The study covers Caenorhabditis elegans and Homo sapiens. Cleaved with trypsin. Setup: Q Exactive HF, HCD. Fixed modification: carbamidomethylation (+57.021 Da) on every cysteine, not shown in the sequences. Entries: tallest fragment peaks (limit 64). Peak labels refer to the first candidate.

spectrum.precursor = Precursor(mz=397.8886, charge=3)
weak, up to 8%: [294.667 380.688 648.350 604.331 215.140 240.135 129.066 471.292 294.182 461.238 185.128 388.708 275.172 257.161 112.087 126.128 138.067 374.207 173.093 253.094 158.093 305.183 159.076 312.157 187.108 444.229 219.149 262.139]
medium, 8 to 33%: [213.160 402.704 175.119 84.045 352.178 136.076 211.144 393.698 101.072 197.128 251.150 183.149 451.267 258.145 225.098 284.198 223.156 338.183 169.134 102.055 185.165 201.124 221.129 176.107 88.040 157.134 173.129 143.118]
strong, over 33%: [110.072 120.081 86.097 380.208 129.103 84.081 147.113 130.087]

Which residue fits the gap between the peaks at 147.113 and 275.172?
That is a gap of 128.059, so it matches glutamine (Q) (residue mass 128.059).

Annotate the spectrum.
y1 +K: 147.113
y2 +Q: 275.172
y5 +DTL: 604.331
b2 +HS: 225.098
b3 +L: 338.183
b4 +L: 451.267
b5^2 +H: 294.667
b6^2 +D: 352.178
b7^2 +T: 402.704
y1-H2O: 129.103
y1-NH3: 130.087
y2-H2O: 257.161
y2-NH3: 258.145
y4-H2O: 471.292
b7-H2O^2: 393.698
immonium Q-NH3: 84.045
immonium K-NH3: 84.081
immonium L/I: 86.097
immonium D: 88.040
immonium Q: 101.072
immonium H: 110.072

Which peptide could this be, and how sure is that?
- HSLLHDTLQK, secure, 99%

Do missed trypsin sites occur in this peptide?
Zero.

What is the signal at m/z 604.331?
Assignment for m/z 604.331: y5, i.e. the last 5 residues (DTLQK), charge 1+.

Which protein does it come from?
Dauer abnormal formation protein 25 (daf-25, Q9N3Q8, Caenorhabditis elegans), residues 279 to 288.